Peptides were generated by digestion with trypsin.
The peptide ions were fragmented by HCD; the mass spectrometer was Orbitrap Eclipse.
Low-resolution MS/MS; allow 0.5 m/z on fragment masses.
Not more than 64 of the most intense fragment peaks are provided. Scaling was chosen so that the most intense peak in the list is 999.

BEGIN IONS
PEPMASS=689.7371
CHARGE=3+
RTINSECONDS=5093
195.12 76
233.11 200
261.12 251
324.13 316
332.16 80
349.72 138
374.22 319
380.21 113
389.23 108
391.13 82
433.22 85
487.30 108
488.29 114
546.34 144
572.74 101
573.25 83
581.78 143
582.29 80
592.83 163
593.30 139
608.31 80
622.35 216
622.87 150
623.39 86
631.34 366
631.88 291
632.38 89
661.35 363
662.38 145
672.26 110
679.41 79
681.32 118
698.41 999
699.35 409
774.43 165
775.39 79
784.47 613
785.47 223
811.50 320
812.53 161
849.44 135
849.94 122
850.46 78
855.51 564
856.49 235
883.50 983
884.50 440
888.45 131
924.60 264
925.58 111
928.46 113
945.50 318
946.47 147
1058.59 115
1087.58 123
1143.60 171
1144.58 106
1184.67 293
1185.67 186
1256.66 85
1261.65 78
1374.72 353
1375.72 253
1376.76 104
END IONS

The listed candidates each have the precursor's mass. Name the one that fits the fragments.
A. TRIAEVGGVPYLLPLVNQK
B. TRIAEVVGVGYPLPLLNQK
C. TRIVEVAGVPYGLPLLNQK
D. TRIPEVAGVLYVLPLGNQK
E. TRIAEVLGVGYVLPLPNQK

Candidate A.

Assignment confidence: near certain, 99%
Assignments:
  195.12 y3^2
  349.72 y6^2
  389.23 y3
  433.22 b9-18^2
  488.29 y4
  572.74 b11^2
  592.83 y10^2
  698.41 y6
  699.35 y6 M+1
  784.47 b8
  785.47 b8 M+1
  811.50 y7
  812.53 y7 M+1
  849.44 y16^2
  883.50 b9
  884.50 b9 M+1
  924.60 y8
  925.58 y8 M+1
  1087.58 y9
  1143.60 b11
  1144.58 b11 M+1
  1184.67 y10
  1185.67 y10 M+1
  1256.66 b12